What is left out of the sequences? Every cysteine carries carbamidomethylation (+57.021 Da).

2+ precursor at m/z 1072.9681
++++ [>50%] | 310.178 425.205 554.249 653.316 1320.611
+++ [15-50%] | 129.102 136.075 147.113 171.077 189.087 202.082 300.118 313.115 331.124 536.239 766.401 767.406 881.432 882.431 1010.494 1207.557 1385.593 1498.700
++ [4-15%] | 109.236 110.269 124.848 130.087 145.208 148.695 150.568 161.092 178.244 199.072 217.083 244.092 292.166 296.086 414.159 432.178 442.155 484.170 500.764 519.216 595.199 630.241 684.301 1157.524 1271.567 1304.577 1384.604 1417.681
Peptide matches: {"TSQ[+0.9840]NSELNNM[+15.9949]QDLVEDYK": 0.65, "TSQNSELNNM[+15.9949]Q[+0.9840]DLVEDYK": 0.20, "TSQN[+0.9840]SELNNM[+15.9949]QDLVEDYK": 0.10, "TSQNSELNN[+0.9840]M[+15.9949]QDLVEDYK": 0.05}
Too few site-determining ions to place the modification firmly.
Protein: Keratin, type II cytoskeletal 2 epidermal (KRT2, P35908)
Species: Homo sapiens
Fragment assignments (top candidate): y1 = 147.113, y2 = 310.178, y3 = 425.205, y4 = 554.249, y5 = 653.316, y6 = 766.401, y7 = 881.432, y11 = 1384.604, b2 = 189.087, b4 = 432.178, y1-H2O = 129.102, y1-NH3 = 130.087, y2-H2O = 292.166, y4-H2O = 536.239, y11-CH4SO = 1320.611, y11-NH3++ = 684.301, b2-H2O = 171.077, b3-H2O = 300.118, b4-H2O = 414.159, b6-H2O = 630.241, a2 = 161.092, internal SQ[+0.9840]-H2O = 199.072, internal NS = 202.082, internal SQ[+0.9840] = 217.083, internal Q[+0.9840]N = 244.092, internal SQ[+0.9840]N-H2O = 313.115, internal SQ[+0.9840]N = 331.124, Y immonium = 136.075

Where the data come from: Sample origin: Homo sapiens. The sample: strain: HEK293T; material: cells; treatment: insulin; dose: 100 nM; time: 30 min; extract: anti-FLAG immunoprecipitation. Protein cleavage by trypsin. The peptides were measured on Orbitrap Fusion Lumos. Multiply charged fragments may be listed at their singly charged m/z, since the data were charge-deconvoluted.